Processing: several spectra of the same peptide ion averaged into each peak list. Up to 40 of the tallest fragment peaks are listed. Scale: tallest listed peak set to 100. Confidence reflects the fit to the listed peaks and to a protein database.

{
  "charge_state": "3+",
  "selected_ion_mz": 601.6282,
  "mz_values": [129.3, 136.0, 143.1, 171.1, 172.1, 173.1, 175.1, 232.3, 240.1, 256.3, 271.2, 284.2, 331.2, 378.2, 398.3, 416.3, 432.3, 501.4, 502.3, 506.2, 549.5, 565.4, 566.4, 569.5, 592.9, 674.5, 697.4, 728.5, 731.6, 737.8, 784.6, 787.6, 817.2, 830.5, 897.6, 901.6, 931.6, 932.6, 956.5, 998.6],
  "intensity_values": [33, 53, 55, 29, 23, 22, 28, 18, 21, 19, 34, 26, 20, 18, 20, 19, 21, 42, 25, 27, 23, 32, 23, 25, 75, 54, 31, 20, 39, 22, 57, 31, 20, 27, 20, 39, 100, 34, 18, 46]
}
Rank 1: GLSADDM(+15.99)VTLSGAHSIGR
Certainty: 0.99
Elemental formula: C73H123N23O28S; Explained intensity: 36%; Bonds covered: 11 of 17
Peak annotations: {"143.1": "a_2", "171.1": "b_2", "175.1": "y_1", "232.3": "y_2", "240.1": "b_3-H2O", "432.3": "y_4", "501.4": "b_10-H2O²⁺", "549.5": "y_11²⁺", "569.5": "y_5", "697.4": "y_7", "737.8": "y_14²⁺", "784.6": "y_8", "817.2": "y_16²⁺", "897.6": "y_9", "998.6": "y_10"}

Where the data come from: The sample was taken from Zea mays. Peptide fragmentation: HCD. Expect fragment mass errors of up to 0.5 m/z.